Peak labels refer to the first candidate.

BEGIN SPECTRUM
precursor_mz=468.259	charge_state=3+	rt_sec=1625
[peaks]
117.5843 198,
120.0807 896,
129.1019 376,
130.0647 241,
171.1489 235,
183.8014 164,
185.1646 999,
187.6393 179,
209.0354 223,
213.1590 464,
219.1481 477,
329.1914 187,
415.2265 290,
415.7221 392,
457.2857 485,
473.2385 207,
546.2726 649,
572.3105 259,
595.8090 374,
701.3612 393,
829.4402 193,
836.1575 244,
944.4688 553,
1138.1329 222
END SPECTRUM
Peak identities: 329.1914 y3 +GPR; 457.2857 y4 +K; 572.3105 y5 +D; 701.3612 y6 +E; 829.4402 y7 +K; 415.2265 y7 2+; 944.4688 y8 +D; 546.2726 y9 2+ +F; 595.8090 y10 2+ +V; 213.1590 b2 +LV; 185.1646 a2; 120.0807 F immonium
Call: LVVFDKEDKGPR, probability 99%
Modifications: none
Chemical formula: C63H103N17O19
Organism: Nitrospira moscoviensis
Order not shown by the fragments: L1-V2, G10-R12

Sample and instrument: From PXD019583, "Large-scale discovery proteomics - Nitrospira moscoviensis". The sample under study is from Nitrospira moscoviensis. Experimental condition: run type: fraction series; strain: M-1; genome: NZ_CP011801.1; material: cells; medium: NOB mineral salts medium with nitrite; setting: membrane bioreactor, steady state; extract: soluble protein fraction, high pH reversed-phase fractionated; fraction: high pH fraction 7. The peptides result from digestion with trypsin. Measurements were performed with Q Exactive as the instrument.